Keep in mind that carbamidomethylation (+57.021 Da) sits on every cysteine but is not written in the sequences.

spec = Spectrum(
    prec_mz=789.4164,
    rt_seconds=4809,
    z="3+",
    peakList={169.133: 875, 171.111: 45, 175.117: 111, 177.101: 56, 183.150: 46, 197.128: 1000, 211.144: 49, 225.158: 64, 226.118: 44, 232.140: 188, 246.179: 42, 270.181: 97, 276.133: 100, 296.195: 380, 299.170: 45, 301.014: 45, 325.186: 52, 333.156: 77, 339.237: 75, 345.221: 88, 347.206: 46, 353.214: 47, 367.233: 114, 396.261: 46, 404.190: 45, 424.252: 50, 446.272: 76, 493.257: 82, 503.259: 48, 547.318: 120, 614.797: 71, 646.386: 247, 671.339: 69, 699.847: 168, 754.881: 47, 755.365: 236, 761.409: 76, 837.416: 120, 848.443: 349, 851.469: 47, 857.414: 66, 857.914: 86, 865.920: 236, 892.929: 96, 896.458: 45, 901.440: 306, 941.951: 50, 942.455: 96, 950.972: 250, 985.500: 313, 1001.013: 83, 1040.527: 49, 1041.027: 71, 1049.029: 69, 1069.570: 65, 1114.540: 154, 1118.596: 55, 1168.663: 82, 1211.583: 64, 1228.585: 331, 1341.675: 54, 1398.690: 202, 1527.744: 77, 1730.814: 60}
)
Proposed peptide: GVIPVVAGFQGINEHSDVTTLGR
Assignment confidence: 0.99
Mods: none
Formula: C104H168N30O33
Calculated monoisotopic mass: 2365.2390 Da
Precursor error: -4.9 ppm
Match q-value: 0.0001
Protein: Aspartokinase (lysC, A0A0K2GIY5)
Protein's organism: Nitrospira moscoviensis
Measured neutral mass: 2365.227 Da
Residues the ladder does not order: G1-I3, F9-Q10
Fragment ions:
169.133 → internal PV-CO
171.111 → internal VA
175.117 → y1+
183.150 → internal IP-CO
197.128 → internal PV
211.144 → internal IP
232.140 → y2+
270.181 → b3+
276.133 → internal FQ
296.195 → internal PVV
299.170 → internal QGI
333.156 → internal GFQ
339.237 → a4+
345.221 → y3+
367.233 → b4+
404.190 → internal AGFQ
424.252 → internal PVVAG
446.272 → y4+
493.257 → y9++
547.318 → y5+
614.797 → y11++
646.386 → y6+
671.339 → y12++
699.847 → y13++
754.881 → y14-H2O++
755.365 → y14-NH3++
761.409 → y7+
837.416 → y15++
848.443 → y8+
857.414 → y16-NH3++
857.914 → y16-NH3++ isotope
865.920 → y16++
892.929 → y17-NH3++
901.440 → y17++
942.455 → y18-NH3++
950.972 → y18++
985.500 → y9+
1040.527 → y20-NH3++
1041.027 → y20-NH3++ isotope
1049.029 → y20++
1114.540 → y10+
1228.585 → y11+
1341.675 → y12+
1398.690 → y13+
1730.814 → y16+

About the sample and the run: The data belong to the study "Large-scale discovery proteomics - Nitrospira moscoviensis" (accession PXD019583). The sample comes from Nitrospira moscoviensis. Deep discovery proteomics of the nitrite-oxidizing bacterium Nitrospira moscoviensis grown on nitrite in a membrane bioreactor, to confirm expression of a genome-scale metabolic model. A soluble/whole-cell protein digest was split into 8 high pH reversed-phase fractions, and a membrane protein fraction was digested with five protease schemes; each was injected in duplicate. The sample: run type: fraction series; strain: M-1; genome: NZ_CP011801.1; material: cells; medium: NOB mineral salts medium with nitrite; setting: membrane bioreactor, steady state; extract: soluble protein fraction, high pH reversed-phase fractionated; fraction: high pH fraction 7. Peptides were generated by digestion with trypsin. Tandem mass spectra were obtained on Q Exactive.